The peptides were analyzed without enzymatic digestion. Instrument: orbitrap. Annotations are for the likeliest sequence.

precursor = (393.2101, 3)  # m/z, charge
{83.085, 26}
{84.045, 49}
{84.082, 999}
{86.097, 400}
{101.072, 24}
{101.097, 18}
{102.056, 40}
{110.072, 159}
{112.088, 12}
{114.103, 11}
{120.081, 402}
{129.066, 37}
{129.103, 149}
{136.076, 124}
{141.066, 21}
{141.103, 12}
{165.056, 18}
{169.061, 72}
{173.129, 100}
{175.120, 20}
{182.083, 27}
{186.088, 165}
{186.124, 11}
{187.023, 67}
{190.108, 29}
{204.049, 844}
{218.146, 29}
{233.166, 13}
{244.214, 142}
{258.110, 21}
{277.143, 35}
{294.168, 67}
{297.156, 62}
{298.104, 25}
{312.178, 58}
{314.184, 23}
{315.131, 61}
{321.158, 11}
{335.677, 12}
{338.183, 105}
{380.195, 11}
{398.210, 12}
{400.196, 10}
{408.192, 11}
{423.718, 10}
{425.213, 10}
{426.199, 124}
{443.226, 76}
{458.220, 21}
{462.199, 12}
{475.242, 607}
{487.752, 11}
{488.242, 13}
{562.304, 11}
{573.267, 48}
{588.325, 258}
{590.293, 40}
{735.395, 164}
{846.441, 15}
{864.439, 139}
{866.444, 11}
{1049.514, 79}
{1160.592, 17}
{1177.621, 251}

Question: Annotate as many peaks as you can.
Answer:
* 182.083 = y1 +Y
* 338.183 = y2 +R
* 475.242 = y3 +H
* 588.325 = y4 +L
* 735.395 = y5 +F
* 864.439 = y6 +E
* 1049.514 = y8 +GQ
* 186.124 = b2 +KG
* 314.184 = b3 +Q
* 443.226 = b4 +E
* 590.293 = b5 +F
* 321.158 = y2-NH3
* 458.220 = y3-NH3
* 423.718 = y6-H2O^2+
* 487.752 = y7-H2O^2+
* 488.242 = y7-NH3^2+
* 297.156 = b3-NH3
* 425.213 = b4-H2O
* 426.199 = b4-NH3
* 573.267 = b5-NH3
* 1177.621 = p
* 186.088 = int. GQ
* 258.110 = int. QE
* 294.168 = int. HR
* 315.131 = int. GQE
* 462.199 = int. GQEF
* 84.045 = immonium E-H2O
* 84.082 = immonium K-NH3
* 86.097 = immonium L/I
* 101.072 = immonium Q
* 102.056 = immonium E
* 110.072 = immonium H
* 112.088 = immonium R-NH3
* 120.081 = immonium F
* 136.076 = immonium Y

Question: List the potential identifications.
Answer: KGQEFLHRY
P(correct): 99%
Could also be: none close

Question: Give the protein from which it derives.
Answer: ATP-binding cassette sub-family C member 5 (ABCC5, O15440), residues 1069 to 1077.

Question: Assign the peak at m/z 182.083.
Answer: m/z 182.083: y1, the last residue (Y), charge 1+.